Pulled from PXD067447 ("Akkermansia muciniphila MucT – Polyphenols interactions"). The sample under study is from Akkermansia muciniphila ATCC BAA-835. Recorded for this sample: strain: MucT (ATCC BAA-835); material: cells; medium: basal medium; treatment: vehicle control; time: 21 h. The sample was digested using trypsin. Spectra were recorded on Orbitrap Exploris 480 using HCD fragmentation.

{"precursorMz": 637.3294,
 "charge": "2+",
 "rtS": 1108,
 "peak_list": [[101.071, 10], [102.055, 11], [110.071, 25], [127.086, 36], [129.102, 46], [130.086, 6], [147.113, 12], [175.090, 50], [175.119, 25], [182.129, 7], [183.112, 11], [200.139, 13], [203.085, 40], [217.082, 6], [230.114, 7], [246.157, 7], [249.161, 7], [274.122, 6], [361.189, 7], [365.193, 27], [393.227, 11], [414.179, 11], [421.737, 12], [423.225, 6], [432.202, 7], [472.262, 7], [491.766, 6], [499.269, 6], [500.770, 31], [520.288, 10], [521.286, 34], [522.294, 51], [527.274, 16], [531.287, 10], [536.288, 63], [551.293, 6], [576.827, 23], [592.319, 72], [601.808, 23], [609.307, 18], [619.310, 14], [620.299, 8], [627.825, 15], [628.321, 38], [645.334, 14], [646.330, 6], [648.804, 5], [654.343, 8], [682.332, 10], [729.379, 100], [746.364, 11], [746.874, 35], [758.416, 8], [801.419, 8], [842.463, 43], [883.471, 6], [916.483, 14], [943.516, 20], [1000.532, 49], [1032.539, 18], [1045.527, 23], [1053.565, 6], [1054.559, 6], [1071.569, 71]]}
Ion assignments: 175.119 [y1+ +R], 246.157 [y2+ +A], 393.227 [y3+ +F], 521.286 [y4+ +Q], 592.319 [y5+ +A], 729.379 [y6+ +H], 365.193 [y6++], 842.463 [y7+ +L], 421.737 [y7++], 943.516 [y8+ +T], 472.262 [y8++], 1000.532 [y9+ +G], 500.770 [y9++], 1071.569 [y10+ +A], 536.288 [y10++], 601.808 [y11++ +M], 203.085 [b2+ +AM], 274.122 [b3+ +A], 682.332 [b7+], 491.766 [y9-H2O++], 1053.565 [y10-H2O+], 414.179 [b5-H2O+], 175.090 [a2+], 654.343 [a7+], 628.321 [precursor-H2O++], 230.114 [AGT internal], 101.071 [imm Q], 110.071 [imm H], 1054.559 [y10-H2O+ iso1]
First choice: AMAGTLHAQFAR
ID confidence: confident, 99%
Not ruled out: none close
Chemical formula: C55H88N18O15S
Monoisotopic mass: 1272.6397 Da
Source protein: ATPase associated with various cellular activities AAA_3 (Amuc_1781, B2UMP3)
Location: 64-75
Taxon: Akkermansia muciniphila
Neutral mass: 1272.644 Da
Order not fixed by the main ion series: none
Probable second peptide in the scan: QVEGTINGIGER/2 at m/z 636.83, with 531.287 [y5+], 645.334 [y6+], 758.416 [y7+], 916.483 [y9+], 1045.527 [y10+]